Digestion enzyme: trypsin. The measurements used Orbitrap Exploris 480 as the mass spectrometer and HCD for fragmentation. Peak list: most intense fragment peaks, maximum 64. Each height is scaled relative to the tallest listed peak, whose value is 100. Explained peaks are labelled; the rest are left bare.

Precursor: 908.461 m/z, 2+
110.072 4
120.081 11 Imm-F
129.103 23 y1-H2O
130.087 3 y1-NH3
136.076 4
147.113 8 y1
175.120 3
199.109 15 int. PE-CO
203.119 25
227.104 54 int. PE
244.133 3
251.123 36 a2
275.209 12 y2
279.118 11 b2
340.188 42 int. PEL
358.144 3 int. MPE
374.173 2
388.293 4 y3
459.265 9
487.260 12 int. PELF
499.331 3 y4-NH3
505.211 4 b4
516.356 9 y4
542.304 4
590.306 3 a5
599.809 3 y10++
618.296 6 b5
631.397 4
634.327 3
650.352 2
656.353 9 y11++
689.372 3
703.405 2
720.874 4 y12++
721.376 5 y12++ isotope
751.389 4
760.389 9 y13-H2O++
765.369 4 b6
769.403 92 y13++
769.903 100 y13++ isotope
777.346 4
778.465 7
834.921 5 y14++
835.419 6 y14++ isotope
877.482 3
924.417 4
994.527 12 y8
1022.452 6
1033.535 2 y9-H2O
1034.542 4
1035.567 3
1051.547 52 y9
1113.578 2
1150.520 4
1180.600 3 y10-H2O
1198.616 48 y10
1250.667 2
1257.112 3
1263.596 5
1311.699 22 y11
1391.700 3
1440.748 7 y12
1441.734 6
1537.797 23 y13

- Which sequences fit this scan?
  * FMPELFGSEFDQIKK (high, 99%)

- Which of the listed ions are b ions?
  b2, b4, b5 and b6.

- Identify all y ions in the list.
  y1, y2, y3, y4, y8, y9, y10, y11, y12, y13 and y14.

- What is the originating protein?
  HMGL-like domain protein (DVU_0398, Q72F17, Nitratidesulfovibrio vulgaris), residues 445 to 459.